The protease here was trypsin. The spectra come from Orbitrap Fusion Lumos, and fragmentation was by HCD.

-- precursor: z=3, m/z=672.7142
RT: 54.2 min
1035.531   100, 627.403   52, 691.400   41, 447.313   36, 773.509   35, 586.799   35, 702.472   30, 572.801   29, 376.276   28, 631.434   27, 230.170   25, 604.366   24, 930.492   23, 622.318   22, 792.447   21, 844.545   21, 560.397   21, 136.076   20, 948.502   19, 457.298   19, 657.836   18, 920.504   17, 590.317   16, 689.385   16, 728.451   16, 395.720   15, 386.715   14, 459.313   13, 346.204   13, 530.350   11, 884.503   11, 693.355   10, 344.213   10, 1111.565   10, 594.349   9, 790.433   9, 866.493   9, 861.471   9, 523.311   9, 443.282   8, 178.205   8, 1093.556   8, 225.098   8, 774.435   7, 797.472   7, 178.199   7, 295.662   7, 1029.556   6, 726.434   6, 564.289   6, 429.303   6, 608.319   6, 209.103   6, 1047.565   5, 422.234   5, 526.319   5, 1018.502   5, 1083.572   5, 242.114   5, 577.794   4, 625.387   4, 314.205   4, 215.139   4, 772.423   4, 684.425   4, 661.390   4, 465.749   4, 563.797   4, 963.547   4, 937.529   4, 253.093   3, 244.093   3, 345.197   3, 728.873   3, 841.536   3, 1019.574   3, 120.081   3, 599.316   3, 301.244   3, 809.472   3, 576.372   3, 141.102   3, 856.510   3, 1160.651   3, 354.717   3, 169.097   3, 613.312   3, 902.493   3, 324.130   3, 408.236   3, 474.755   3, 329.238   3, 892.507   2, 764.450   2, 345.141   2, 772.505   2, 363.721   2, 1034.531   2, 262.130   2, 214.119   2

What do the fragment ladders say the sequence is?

The precursor at m/z 672.7142, charge 3+, has a neutral mass of 2015.121 Da.

y ladder, starting at 19.018 for water plus a proton, read from the C-terminus:
y1 376.276: +357.258 = K(+229.16)
y2 447.313: +71.037 = A
y3 560.397: +113.084 = L/I
y4 631.434: +71.037 = A
y5 702.472: +71.038 = A
y6 773.509: +71.037 = A
y7 844.545: +71.036 = A
Taking the last y ion from MH+ leaves 1171.58 = a stretch that the mass alone does not identify

b ladder, starting at 1.007 for a proton, read from the N-terminus:
b1 344.213: +343.206 = N with the terminal +229.16
b2 457.298: +113.085 = L/I
b3 604.366: +147.068 = F
b4 691.400: +87.034 = S
b5 792.447: +101.047 = T
b6 920.504: +128.057 = Q
b7 1035.531: +115.027 = D

From b 1035.531, y 844.545 and the neutral mass: 137.06 = H

Sequence matched: [TMT6plex]-NIFSTQDHAAAAIAK[TMT6plex] (theoretical mass 2015.121 Da). These steps cannot tell L from I.

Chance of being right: 0.99
Peaks accounted for:
120.08,immonium F
209.10,int. HA
214.12,int. AAA
225.10,int. DH-28
230.17,tag ion
244.09,int. QD
253.09,int. DH
324.13,int. DHA
344.21,b1
345.14,int. TQD
376.28,y1
429.30,a2
447.31,y2
457.30,b2
560.40,y3
576.37,a3
577.79,b8-18^2
586.80,b8^2
604.37,b3
613.31,b9-18^2
622.32,b9^2
631.43,y4
657.84,b10^2
691.40,b4
693.36,b11^2
702.47,y5
728.87,b12^2
764.45,a5
773.51,y6
774.44,b5-18
792.45,b5
844.55,y7
892.51,a6
902.49,b6-18
920.50,b6
1018.50,b7-17
1035.53,b7